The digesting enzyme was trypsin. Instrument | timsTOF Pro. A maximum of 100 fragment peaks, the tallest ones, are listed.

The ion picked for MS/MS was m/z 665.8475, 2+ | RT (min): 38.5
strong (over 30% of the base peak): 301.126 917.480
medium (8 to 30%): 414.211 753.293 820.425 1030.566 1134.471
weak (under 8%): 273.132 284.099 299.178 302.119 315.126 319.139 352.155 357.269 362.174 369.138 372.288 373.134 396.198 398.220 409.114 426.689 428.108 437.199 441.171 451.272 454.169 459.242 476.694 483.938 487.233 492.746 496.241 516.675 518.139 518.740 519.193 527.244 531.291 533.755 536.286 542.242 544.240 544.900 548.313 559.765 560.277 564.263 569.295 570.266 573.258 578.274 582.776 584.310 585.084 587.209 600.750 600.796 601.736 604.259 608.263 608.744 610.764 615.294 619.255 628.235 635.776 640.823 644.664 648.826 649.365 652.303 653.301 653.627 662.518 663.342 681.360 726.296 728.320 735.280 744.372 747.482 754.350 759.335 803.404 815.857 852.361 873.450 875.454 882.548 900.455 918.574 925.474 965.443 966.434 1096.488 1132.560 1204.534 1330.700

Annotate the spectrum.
{"y3": 451.272, "y4": 548.313, "y5": 649.365, "y7": 820.425, "y8": 917.480, "y8²⁺": 459.242, "y9": 1030.566, "y10²⁺": 584.310, "b2": 301.126, "b3": 414.211, "y4-NH3": 531.291, "y7-NH3": 803.404, "y8-NH3": 900.455, "b3-H2O": 396.198, "b10-NH3²⁺": 570.266, "a2": 273.132}

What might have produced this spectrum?
YHIPGNTPYIR, probability 99%

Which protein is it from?
Angiotensin-converting enzyme (LOC113056340, A0A6P6L2R8, Carassius auratus), residues 543 to 553; the same sequence is also encoded elsewhere (other genes: 26).

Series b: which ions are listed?
b2 and b3.

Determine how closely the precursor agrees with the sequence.
Theory gives m/z 665.8488; the error is then -1.9 ppm.